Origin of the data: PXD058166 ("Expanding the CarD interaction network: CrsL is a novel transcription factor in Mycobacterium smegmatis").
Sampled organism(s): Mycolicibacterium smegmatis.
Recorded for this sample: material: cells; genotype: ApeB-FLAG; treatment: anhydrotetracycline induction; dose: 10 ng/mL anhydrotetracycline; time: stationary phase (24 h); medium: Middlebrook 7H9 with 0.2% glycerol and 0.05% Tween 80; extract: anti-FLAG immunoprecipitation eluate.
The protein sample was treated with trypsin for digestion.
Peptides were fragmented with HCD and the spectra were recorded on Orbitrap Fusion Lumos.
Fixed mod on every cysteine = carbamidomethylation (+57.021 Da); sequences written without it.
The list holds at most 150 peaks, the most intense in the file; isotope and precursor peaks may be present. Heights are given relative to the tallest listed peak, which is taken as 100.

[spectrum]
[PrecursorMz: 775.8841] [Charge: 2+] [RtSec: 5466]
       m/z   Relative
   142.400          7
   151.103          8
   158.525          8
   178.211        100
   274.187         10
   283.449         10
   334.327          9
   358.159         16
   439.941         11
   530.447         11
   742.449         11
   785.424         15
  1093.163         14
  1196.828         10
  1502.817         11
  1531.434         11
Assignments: 358.159: b3, 785.424: y6, 274.187: y2
Match: (+42.01)-SDIFFNPIWDVR 90%
Formula: C74H103N17O20
Explained intensity: 16%
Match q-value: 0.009
Organism: Mycolicibacterium smegmatis